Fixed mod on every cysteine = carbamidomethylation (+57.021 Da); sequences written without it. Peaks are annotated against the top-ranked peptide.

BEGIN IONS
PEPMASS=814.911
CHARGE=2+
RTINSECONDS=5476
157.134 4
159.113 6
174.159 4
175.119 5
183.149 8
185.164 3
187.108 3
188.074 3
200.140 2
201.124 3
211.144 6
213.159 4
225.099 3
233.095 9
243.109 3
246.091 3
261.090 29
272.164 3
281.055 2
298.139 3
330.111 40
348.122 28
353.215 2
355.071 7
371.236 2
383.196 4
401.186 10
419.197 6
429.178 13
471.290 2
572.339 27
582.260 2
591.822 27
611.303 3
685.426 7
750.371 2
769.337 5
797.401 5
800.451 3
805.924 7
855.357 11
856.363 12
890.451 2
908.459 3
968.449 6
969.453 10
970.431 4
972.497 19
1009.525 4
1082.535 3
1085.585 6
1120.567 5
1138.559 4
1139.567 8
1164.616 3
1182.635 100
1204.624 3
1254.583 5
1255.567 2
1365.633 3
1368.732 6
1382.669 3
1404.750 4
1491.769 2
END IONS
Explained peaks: y5 (572.339); y6 (685.426); y7 (800.451); y9 (972.497); y10 (1085.585); y11 (1182.635); y11 2+ (591.822); y13 (1368.732); b2 (261.090); b3 (348.122); y11-H2O (1164.616); b3-H2O (330.111); b4-H2O (429.178); a2 (233.095); internal SV-CO (159.113); internal PL-CO (183.149); internal SV (187.108); internal SL (201.124); internal PL (211.144); internal PLGDDL (611.303)
Match: MESVPLGDDLPSLQK
Reliability: 99%
PTMs: none; Elemental formula: C70H117N17O25S; Explained intensity: 64%; Backbone bonds with an ion: 8 of 14; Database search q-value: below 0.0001; Precursor neutral mass: 1627.807 Da; Order not shown by the fragments: M1-E2, G7-D8, P11-K15

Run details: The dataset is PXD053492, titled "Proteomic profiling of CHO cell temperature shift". The sample was obtained from Cricetulus griseus. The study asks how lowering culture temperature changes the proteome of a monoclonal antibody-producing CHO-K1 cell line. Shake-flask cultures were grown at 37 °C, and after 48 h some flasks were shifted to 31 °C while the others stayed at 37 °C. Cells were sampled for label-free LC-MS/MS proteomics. Conditions of this sample: strain: CHO-K1 (monoclonal antibody producing); material: cells; medium: SFM-II; treatment: 37 °C (no shift). Digestion of the proteins employed trypsin. The mass spectrometer used was Orbitrap Eclipse, with HCD as the fragmentation method.